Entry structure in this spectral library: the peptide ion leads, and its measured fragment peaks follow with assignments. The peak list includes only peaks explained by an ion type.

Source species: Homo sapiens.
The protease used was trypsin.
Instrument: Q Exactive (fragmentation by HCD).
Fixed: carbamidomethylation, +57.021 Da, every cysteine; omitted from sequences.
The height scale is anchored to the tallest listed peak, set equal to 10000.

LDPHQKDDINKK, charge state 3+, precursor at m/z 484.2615
129.103[8413] "y1-H2O"
130.087[1689] "y1-NH3"
147.113[2317] "y1"
201.124[4810] "a2"
229.119[4241] "b2"
235.120[5610] "int(PH)"
363.177[740] "int(PHQ)"
375.873[1038] "y9+++"
408.224[5850] "y10+++"
486.266[1167] "y8-NH3++"
494.777[515] "y8++"
502.337[1322] "y4"
554.300[1105] "y9-H2O++"
563.306[3962] "y9++"
602.829[996] "y10-H2O++"
603.324[1923] "y10-NH3++"
611.833[10000] "y10++"
617.362[827] "y5"
669.347[484] "y11++"
732.392[1133] "y6"
860.487[1486] "y7"
971.518[860] "y8-NH3"
988.545[1482] "y8"
Assignment confidence: confident, 99%

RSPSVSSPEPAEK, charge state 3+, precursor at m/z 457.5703
129.103[5302] "y1-H2O"
130.087[1223] "y1-NH3"
147.113[1902] "y1"
298.141[1913] "int(EPA)"
298.662[1464] "b6-H2O++"
335.675[5011] "y6++"
379.189[1595] "y7++"
410.216[3008] "b4-H2O"
428.227[7960] "b4"
444.247[10000] "y4"
499.302[3030] "a5"
527.295[5052] "b5"
596.317[4319] "b6-H2O"
614.327[2544] "b6"
670.343[6152] "y6"
701.358[2018] "b7"
757.375[1117] "y7"
844.406[1139] "y8"
Assignment confidence: confident, 99%